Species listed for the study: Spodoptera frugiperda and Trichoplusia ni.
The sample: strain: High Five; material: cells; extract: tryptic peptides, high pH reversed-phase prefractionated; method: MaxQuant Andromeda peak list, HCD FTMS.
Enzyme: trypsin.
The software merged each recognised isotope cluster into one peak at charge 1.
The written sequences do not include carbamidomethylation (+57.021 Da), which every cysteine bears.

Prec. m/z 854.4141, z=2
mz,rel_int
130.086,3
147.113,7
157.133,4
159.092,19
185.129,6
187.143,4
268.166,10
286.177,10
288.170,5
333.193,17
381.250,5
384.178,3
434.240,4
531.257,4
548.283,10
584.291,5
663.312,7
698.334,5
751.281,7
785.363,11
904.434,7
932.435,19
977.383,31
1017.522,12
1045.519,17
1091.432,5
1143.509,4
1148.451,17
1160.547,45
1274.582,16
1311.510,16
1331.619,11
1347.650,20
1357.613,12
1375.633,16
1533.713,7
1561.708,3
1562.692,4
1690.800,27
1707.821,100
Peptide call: RQNANNSFIDNTWK
Posterior probability: 0.99
Alternatives: none
Mods: none; Chemical formula: C73H110N24O24; Error: +0.7 ppm; Matched intensity: 68%; Bonds covered: 9 of 13; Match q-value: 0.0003; Neutral mass: 1706.814 Da; Residues the ladder does not order: R1-N5
Labelled peaks: precursor = 1707.821; b10 = 1160.547; a12 = 1347.650; b8 = 932.435; Imm-W = 159.092; y2 = 333.193; b9 = 1045.519; b12 = 1375.633; b11 = 1274.582; a9 = 1017.522; b7 = 785.363; y4 = 548.283; a8 = 904.434; y5 = 663.312; y1 = 147.113; y13-H2O = 1533.713; b6 = 698.334; b5 = 584.291; y3 = 434.240; y4-NH3 = 531.257; b10-NH3 = 1143.509; y1-NH3 = 130.086; b7-H2O 2+ = 384.178; b13 = 1561.708